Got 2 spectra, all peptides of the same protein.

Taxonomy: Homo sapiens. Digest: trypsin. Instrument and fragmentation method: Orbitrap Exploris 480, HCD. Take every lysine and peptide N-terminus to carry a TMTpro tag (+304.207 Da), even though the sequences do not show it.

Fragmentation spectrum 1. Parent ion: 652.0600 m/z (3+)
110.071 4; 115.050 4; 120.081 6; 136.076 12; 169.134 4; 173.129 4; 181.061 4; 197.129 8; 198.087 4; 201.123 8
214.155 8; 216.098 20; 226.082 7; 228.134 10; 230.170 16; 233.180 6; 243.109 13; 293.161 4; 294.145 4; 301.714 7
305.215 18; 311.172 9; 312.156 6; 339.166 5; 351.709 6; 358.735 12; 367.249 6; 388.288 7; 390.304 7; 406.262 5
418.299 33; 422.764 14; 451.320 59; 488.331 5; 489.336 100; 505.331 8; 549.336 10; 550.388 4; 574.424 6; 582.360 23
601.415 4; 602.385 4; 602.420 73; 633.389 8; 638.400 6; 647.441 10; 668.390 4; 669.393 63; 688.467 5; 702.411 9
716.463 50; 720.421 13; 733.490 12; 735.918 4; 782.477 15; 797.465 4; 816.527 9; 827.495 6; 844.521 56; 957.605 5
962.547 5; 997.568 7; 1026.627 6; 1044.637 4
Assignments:
451.32	y1
582.36	y2
669.39	y3
782.48	y4
997.57	y6
418.30	b1
489.34	b2
602.42	b3
716.46	b4
844.52	b5
957.61	b6
1044.64	b7
827.50	b5-17
1026.63	b7-18
390.30	a1
574.42	a3
688.47	a4
816.53	a5
173.13	int IS-28
198.09	int SQ-18
201.12	int IS
216.10	int SQ
228.13	int LN
243.11	int NQ
305.22	tag ion
Best candidate: LALNQISQISMK
Estimated confidence: 99%

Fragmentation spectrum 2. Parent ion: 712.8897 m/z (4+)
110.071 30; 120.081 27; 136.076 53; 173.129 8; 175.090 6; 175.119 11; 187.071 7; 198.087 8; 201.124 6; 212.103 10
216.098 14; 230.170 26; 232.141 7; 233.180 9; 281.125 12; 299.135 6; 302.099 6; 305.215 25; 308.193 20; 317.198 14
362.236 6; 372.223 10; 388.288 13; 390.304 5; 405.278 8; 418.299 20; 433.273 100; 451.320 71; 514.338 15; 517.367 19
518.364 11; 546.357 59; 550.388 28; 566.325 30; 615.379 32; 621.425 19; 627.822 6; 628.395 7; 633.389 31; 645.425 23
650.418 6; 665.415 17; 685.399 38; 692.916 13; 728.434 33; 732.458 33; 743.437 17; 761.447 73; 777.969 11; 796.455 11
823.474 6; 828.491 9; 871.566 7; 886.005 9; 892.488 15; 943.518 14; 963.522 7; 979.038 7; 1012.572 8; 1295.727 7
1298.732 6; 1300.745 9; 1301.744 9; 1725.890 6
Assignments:
451.32	y1
550.39	y2
621.43	y3
871.57	y5
514.34	y6^2
628.40	y8^2
692.92	y9^2
728.43	y10^2
777.97	y11^2
828.49	y12^2
886.01	y13^2
943.52	y14^2
979.04	y15^2
433.27	b1
546.36	b2
633.39	b3
761.45	b4
892.49	b5
963.52	b6
615.38	b3-18
743.44	b4-18
405.28	a1
518.36	a2
173.13	int IS-28
187.07	int AD
198.09	int SQ-18
201.12	int IS
216.10	int SQ
302.10	int ADD
110.07	imm H
305.22	tag ion
Best candidate: QISQMADDTVAELDRHLAVK
Estimated confidence: 99%

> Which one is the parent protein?
Ribosome-recycling factor, mitochondrial (MRRF, Q96E11).

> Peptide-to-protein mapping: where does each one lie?
LALNQISQISMK (128-139), QISQMADDTVAELDRHLAVK (237-256).

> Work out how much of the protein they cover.
Of the 262 residues in the protein, the peptides cover 32, or 12%.